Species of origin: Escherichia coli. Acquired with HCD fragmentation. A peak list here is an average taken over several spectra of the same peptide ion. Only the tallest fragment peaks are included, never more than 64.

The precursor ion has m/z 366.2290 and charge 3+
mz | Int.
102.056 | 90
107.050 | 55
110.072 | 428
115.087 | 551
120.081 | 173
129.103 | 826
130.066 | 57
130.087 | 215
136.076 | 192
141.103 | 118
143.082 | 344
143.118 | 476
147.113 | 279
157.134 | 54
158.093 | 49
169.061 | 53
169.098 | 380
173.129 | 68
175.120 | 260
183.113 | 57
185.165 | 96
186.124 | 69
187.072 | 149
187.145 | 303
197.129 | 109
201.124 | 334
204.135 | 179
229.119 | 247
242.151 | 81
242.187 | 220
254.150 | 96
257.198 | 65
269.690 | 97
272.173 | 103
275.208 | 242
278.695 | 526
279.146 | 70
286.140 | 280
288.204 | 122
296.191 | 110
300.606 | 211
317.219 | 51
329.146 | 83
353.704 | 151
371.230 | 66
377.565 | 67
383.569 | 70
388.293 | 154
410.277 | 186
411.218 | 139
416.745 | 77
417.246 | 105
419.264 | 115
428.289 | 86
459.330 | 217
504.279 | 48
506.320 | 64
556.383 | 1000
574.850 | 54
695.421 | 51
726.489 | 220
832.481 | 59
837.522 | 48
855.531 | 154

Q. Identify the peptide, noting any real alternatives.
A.
1. AAVEGIPALKK | firm, 99%

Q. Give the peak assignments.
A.
- 102.056: Imm-E
- 115.087: a2
- 129.103: y1-H2O
- 130.087: y1-NH3
- 143.082: b2
- 147.113: y1
- 242.151: b3
- 257.198: y2-H2O
- 275.208: y2
- 278.695: y5++
- 286.140: int. VEG
- 388.293: y3
- 410.277: int. PALK
- 419.264: y8-H2O++
- 459.330: y4
- 556.383: y5
- 726.489: y7
- 837.522: y8-H2O
- 855.531: y8

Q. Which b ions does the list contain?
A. b2 and b3.

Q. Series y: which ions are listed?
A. y1, y2, y3, y4, y5, y7 and y8.